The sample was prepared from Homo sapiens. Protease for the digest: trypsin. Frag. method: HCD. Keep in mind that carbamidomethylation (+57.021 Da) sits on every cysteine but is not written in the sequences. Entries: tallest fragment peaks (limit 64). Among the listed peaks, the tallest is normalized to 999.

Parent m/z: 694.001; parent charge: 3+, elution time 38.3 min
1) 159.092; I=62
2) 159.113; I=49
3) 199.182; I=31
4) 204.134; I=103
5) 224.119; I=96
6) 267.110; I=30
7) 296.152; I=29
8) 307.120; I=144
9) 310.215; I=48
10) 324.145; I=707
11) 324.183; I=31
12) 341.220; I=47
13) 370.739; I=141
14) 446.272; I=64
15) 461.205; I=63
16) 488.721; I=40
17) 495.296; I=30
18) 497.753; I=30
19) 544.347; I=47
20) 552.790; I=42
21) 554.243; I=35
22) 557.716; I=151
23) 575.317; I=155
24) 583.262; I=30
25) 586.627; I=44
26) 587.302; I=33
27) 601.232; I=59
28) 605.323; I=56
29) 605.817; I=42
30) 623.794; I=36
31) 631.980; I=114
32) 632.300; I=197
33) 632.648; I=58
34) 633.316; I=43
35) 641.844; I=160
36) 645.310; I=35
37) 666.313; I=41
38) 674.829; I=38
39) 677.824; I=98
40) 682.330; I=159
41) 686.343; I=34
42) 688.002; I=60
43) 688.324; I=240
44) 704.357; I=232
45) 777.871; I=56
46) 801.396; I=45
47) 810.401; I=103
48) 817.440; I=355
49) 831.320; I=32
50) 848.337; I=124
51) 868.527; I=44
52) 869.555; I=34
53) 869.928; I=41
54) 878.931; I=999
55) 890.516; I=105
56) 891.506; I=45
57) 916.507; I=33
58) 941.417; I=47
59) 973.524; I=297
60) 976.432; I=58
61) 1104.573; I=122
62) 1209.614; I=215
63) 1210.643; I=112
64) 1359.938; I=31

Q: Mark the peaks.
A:
W immonium: 159.09
y2: 204.13
internal HE: 267.11
a2: 296.15
b2: 324.15
y5: 446.27
b3: 461.21
b7 2+: 488.72
y11 2+: 552.79
b8 2+: 554.24
y6: 575.32
y17 3+: 631.98
y7-H2O: 686.34
precursor-H2O 3+: 688.00
precursor-NH3 3+: 688.32
y7: 704.36
y15-H2O 2+: 801.40
y15 2+: 810.40
y8: 817.44
b6: 848.34
y16-H2O 2+: 869.93
y16 2+: 878.93
y9: 916.51
y10: 973.52
b7: 976.43
y11: 1104.57

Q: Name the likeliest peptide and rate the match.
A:
- WHHEEEKMGVLEEGGKGK (prob. 90%)